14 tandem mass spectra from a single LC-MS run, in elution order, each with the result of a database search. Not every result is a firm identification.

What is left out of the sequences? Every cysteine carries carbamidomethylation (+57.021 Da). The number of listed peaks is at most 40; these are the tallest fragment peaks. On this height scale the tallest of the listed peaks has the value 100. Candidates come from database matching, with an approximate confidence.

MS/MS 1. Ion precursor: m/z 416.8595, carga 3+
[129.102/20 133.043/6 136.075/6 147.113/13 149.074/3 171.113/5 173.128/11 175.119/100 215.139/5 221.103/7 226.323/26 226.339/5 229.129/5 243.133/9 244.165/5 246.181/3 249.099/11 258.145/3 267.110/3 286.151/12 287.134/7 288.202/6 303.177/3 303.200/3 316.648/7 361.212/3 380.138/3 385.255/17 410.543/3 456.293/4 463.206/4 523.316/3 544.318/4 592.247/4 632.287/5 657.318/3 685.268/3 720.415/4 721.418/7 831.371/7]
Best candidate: ERELEECQR (0.99)
PTMs: only the fixed ones
Molecular formula: C48H81N17O20S
Error: +0.2 ppm
Explained intensity: 37%
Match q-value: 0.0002
Stretches of unproven order: E1-R2, E3-E5
Fragment assignments:
  175.119 y1 +R
  303.177 y2 +Q
  463.206 y3 +C
  592.247 y4 +E
  286.151 b2 +ER
  657.318 b5 +ELE
  133.043 C(cam) immonium

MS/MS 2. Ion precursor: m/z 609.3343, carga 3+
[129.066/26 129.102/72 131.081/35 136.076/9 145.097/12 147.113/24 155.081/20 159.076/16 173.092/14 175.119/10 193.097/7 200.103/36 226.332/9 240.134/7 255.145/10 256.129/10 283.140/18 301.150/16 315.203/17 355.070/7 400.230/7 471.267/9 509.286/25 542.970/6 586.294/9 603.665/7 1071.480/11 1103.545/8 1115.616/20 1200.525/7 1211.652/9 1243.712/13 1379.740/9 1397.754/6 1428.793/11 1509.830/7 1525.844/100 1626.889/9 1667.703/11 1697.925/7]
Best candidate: GAATPGQKGTSNATRIPAK (0.90)
PTMs: none
Molecular formula: C76H132N26O26
Error: +0.3 ppm
Explained intensity: 73%
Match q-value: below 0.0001
Stretches of unproven order: G1-A2, G6-Q7, G9-I16, P17-A18
Fragment assignments:
  147.113 y1 +K
  315.203 y3 +PA
  1115.616 y11
  1243.712 y12 +K
  1428.793 y14 +GQ
  1525.844 y15 +P
  1626.889 y16 +T
  542.970 y16³⁺
  1697.925 y17 +A
  129.066 b2 +GA
  200.103 b3 +A
  301.150 b4 +T
  129.102 y1-H2O
  283.140 b4-H2O
  603.665 p-NH3³⁺
  131.081 internal-GT-CO
  145.097 internal-AT-CO
  155.081 internal-PG
  159.076 internal-GT
  173.092 internal-AT
  256.129 internal-TPG

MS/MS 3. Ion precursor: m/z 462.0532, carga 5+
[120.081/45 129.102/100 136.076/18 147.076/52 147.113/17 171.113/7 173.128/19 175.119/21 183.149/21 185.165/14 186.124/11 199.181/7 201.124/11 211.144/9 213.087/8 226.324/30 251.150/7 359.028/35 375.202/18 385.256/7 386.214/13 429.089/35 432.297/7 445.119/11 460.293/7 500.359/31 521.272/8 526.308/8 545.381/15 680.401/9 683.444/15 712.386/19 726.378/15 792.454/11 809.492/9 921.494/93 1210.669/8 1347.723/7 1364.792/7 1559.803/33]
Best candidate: IKAFLSSPDHLNRPINGNGKQ (0.90)
PTMs: none
Molecular formula: C101H164N32O30
Error: +0.2 ppm
Explained intensity: 19%
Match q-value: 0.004
Stretches of unproven order: I1-F4, L5-S7, P8-D9, L11-K20
Fragment assignments:
  147.076 y1 +Q
  1210.669 y11
  1347.723 y12 +H
  1559.803 y14 +PD
  460.293 b4
  432.297 a4
  120.081 F immonium

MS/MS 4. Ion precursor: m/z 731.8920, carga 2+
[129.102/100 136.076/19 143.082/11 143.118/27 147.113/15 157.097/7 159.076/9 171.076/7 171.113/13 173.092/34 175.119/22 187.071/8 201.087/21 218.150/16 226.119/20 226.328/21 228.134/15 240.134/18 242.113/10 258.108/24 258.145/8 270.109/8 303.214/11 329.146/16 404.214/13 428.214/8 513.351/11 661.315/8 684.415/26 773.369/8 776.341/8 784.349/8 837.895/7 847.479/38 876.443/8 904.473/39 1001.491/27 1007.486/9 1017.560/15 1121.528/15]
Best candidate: STASVLPTNTVSSAK (0.90)
PTMs: none
Molecular formula: C61H107N17O24
Error: +1.3 ppm
Explained intensity: 34%
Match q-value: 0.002
Stretches of unproven order: S1-V5, T8-S13
Fragment assignments:
  147.113 y1 +K
  218.150 y2 +A
  404.214 y8²⁺
  904.473 y9 +P
  1017.560 y10 +L
  129.102 y1-H2O
  171.076 b2-H2O
  242.113 b3-H2O
  329.146 b4-H2O
  428.214 b5-H2O
Probable second peptide in the scan: AVSEKEVDSGNDIYGNPIKR/3 at m/z 731.04, with b2 171.113, y1 175.119, b3 258.145, y2 303.214, y4 513.351, y6 684.415, y7 847.479

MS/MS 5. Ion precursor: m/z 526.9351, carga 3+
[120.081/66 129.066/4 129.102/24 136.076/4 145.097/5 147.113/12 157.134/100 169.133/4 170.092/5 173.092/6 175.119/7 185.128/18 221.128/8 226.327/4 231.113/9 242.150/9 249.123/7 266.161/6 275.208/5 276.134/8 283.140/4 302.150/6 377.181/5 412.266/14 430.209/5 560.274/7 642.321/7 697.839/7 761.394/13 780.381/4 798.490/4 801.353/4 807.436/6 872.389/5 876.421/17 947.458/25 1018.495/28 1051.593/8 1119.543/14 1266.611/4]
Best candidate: AIGAFTAADSFDHKK (0.99)
PTMs: none
Molecular formula: C71H107N19O22
Error: -0.2 ppm
Explained intensity: 84%
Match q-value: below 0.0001
Stretches of unproven order: A1-I2, S10-D12
Fragment assignments:
  147.113 y1 +K
  275.208 y2 +K
  412.266 y3 +H
  761.394 y6 +SFD
  876.421 y7 +D
  947.458 y8 +A
  1018.495 y9 +A
  1119.543 y10 +T
  560.274 y10²⁺
  1266.611 y11 +F
  697.839 y13²⁺ +GA
  185.128 b2 +AI
  242.150 b3 +G
  129.102 y1-H2O
  157.134 a2
  129.066 internal-GA
  145.097 internal-TA-CO
  173.092 internal-TA
  221.128 internal-FT-CO
  231.113 internal-FT-H2O
  249.123 internal-FT
  266.161 internal-HK
  276.134 internal-GAF
  377.181 internal-GAFT
  120.081 F immonium

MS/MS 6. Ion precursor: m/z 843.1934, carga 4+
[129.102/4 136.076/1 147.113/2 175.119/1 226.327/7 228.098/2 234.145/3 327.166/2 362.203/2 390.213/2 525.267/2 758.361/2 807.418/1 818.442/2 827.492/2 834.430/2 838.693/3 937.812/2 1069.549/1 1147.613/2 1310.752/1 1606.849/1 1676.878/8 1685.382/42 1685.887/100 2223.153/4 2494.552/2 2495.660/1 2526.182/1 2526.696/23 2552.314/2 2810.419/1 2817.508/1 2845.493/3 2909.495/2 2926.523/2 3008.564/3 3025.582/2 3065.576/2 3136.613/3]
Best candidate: ASSVVVSGTPIRRPMGQMRPDNSKPPVYGASK (0.90)
PTMs: none
Molecular formula: C144H241N45O44S2
Error: -0.0 ppm
Explained intensity: 77%
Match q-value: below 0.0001
Stretches of unproven order: A1-V4, V6-R13, P14-D21, N22-K24, P25-V27
Fragment assignments:
  147.113 y1 +K
  234.145 y2 +S
  362.203 y4 +GA
  525.267 y5 +Y
  818.442 y8 +PPV
  1147.613 y11 +NSK
  2926.523 y27
  3025.582 y28 +V
  1310.752 b13
  2223.153 b21
  2552.314 b24 +NSK
  2845.493 b27 +PPV
  3008.564 b28 +Y
  3065.576 b29 +G
  3136.613 b30 +A
  129.102 y1-H2O
  2810.419 y26-NH3
  2909.495 y27-NH3
  228.098 b3-H2O
  327.166 b4-H2O
  2817.508 a27
  838.693 p-H2O⁴⁺
  1685.382 p²⁺
  136.076 Y immonium
  1685.887 p²⁺ iso1

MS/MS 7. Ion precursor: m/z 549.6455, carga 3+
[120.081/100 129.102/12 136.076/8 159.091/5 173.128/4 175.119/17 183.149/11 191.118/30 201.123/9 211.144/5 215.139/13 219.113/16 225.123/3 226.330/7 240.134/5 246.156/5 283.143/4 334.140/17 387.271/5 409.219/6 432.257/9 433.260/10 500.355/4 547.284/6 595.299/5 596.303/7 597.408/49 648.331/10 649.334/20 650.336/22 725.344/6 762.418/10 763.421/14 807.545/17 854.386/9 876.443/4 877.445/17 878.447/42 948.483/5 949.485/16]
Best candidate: EKNPNQEPIPIVLR (0.90)
PTMs: none
Molecular formula: C73H123N21O22
Error: -0.3 ppm
Explained intensity: 18%
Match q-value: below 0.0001
Stretches of unproven order: E1-E7, P8-I9, V12-L13
Fragment assignments:
  175.119 y1 +R
  387.271 y3 +VL
  500.355 y4 +I
  597.408 y5 +P
  807.545 y7 +PI
  240.134 b2-H2O
  283.143 b5-H2O²⁺

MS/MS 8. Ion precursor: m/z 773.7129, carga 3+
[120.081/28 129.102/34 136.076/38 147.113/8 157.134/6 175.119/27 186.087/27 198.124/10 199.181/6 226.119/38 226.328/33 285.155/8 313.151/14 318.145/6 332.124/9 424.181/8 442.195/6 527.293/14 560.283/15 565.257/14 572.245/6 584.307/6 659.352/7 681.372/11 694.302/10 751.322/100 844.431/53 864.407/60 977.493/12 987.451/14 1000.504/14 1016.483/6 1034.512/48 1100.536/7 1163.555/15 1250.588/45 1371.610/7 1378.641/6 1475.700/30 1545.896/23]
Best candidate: GQVKNPGYPQSEGLLGECMVR (0.99)
PTMs: only the fixed ones
Molecular formula: C98H159N29O32S2
Error: +0.9 ppm
Explained intensity: 71%
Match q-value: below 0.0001
Stretches of unproven order: G1-Q2, K4-N5, P6-G7, C18-V20
Fragment assignments:
  175.119 y1 +R
  565.257 y4 +CMV
  694.302 y5 +E
  751.322 y6 +G
  864.407 y7 +L
  977.493 y8 +L
  1034.512 y9 +G
  1163.555 y10 +E
  1250.588 y11 +S
  1378.641 y12 +Q
  1475.700 y13 +P
  186.087 b2 +GQ
  285.155 b3 +V
  527.293 b5 +KN
  681.372 b7 +PG
  844.431 b8 +Y
  198.124 b4-H2O²⁺
  226.119 internal-PQ
  313.151 internal-PQS
  318.145 internal-PGY
  442.195 internal-PQSE
  136.076 Y immonium

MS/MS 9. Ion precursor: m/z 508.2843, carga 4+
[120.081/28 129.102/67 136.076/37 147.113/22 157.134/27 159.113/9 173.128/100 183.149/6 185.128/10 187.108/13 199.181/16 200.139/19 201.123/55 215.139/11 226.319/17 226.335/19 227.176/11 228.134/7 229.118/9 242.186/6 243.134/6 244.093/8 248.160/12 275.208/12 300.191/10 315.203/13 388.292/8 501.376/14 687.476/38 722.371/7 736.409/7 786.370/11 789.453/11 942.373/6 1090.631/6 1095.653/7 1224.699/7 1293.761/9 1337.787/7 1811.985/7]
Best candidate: SLQDQGSKAEDAISVLLKK (0.90)
PTMs: none
Molecular formula: C87H152N24O31
Error: +1.3 ppm
Explained intensity: 48%
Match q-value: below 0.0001
Stretches of unproven order: S1-L2, Q3-I13, S14-V15
Fragment assignments:
  147.113 y1 +K
  275.208 y2 +K
  388.292 y3 +L
  501.376 y4 +L
  687.476 y6 +SV
  201.123 b2 +SL
  129.102 y1-H2O
  1811.985 y17-H2O
  173.128 a2
  300.191 internal-ISV

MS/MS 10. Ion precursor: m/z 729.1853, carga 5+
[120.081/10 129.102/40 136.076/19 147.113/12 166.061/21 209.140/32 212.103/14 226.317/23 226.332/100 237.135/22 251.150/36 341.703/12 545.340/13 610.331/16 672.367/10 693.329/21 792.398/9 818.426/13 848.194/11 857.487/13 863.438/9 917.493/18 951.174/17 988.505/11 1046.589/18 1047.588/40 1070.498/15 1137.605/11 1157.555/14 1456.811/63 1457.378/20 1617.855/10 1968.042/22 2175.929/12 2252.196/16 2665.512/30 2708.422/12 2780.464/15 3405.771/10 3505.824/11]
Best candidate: HVGDLGNVAAGKDGVANVSIEDRVISLSGEHSIIGR (0.90)
PTMs: none
Molecular formula: C154H257N49O53
Error: -0.6 ppm
Explained intensity: 22%
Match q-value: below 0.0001
Stretches of unproven order: H1-V2, G3-N7, G11-V15, A16-V18, S19-E30, S32-R36
Fragment assignments:
  545.340 y5
  341.703 y6²⁺ +H
  1968.042 y18
  2252.196 y21 +ANV
  2708.422 y26
  3405.771 y34
  237.135 b2 +HV
  693.329 b7
  792.398 b8 +V
  863.438 b9 +A
  209.140 a2

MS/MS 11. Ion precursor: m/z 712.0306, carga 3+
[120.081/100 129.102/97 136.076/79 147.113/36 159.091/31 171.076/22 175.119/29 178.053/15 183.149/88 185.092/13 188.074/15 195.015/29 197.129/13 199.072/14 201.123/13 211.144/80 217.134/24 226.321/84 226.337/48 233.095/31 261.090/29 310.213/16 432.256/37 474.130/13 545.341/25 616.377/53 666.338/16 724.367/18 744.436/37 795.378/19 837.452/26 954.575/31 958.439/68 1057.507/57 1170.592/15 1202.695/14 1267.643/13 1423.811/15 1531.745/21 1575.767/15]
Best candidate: ESGYNMIHFTPLQALGLSR (0.90)
PTMs: none
Molecular formula: C95H148N26O28S
Error: +1.1 ppm
Explained intensity: 31%
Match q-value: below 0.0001
Stretches of unproven order: E1-H8, F9-T10, P11-L12, G16-S18
Fragment assignments:
  175.119 y1 +R
  432.256 y4 +GLS
  545.341 y5 +L
  616.377 y6 +A
  744.436 y7 +Q
  954.575 y9 +PL
  1202.695 y11 +FT
  795.378 b14²⁺
  199.072 b2-H2O
  120.081 F immonium
  136.076 Y immonium

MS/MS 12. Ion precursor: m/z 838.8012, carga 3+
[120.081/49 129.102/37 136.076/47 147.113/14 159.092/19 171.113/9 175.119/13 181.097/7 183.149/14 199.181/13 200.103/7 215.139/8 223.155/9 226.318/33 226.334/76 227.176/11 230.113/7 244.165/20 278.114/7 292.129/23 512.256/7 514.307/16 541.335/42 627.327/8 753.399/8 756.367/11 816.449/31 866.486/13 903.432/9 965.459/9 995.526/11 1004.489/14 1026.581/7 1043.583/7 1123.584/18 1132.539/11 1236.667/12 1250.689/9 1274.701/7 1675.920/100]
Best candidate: LLTIDKDLMVAQFSTPSLPPSLK (0.60)
Fragment assignments:
  147.113 y1 +K
  541.335 y5
  1026.581 y10
  227.176 b2 +LL
  1043.583 b9
  129.102 y1-H2O
  199.181 a2
  120.081 F immonium
Probable second peptide in the scan: HLNYVEFTQFLQELQLEHAR/3 at m/z 839.10, with y1 175.119, y4 512.256, b5 627.327, y6 753.399, b6 756.367, y7 866.486, b7 903.432, y8 995.526, b8 1004.489, y9 1123.584, b9 1132.539, y10 1236.667

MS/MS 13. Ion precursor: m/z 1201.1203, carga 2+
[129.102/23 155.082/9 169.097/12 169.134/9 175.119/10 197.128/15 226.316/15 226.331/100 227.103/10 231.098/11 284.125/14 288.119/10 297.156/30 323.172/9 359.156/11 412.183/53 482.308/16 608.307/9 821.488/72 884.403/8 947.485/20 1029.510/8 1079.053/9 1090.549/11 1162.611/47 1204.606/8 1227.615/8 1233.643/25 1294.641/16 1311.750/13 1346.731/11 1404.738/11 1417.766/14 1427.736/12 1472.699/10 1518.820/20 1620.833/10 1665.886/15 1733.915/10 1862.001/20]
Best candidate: GAPAQDPVFTALAPEDPLEPLPR (0.98)
PTMs: none
Molecular formula: C109H169N27O34
Error: -2.7 ppm
Explained intensity: 46%
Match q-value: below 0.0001
Stretches of unproven order: G1-A4, Q5-D6, P7-V8, P14-D16, P17-E19, P20-P22
Fragment assignments:
  175.119 y1 +R
  482.308 y4 +PLP
  821.488 y7 +PLE
  1162.611 y10 +PED
  1233.643 y11 +A
  1346.731 y12 +L
  1417.766 y13 +A
  1518.820 y14 +T
  1665.886 y15 +F
  1862.001 y17 +PV
  297.156 b4
  412.183 internal-PAQD
  608.307 internal-PAQDPV

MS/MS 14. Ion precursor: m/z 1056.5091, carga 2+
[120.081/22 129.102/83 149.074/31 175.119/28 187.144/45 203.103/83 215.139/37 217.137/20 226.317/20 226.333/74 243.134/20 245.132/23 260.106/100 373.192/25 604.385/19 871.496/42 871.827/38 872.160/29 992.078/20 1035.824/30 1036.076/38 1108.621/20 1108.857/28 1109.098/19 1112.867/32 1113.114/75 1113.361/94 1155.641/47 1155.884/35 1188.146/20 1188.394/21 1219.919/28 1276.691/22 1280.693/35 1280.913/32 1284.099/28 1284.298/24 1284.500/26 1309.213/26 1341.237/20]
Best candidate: MIVQEMYKEFPDLGEVPS (0.60)
Fragment assignments:
  203.103 y2 +PS
  245.132 b2 +MI
  217.137 a2
  120.081 F immonium

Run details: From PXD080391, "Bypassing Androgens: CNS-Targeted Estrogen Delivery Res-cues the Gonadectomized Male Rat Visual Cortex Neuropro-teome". The sample was taken from Rattus norvegicus. The proteins underwent trypsin digestion. These spectra were measured on Orbitrap Exploris 480.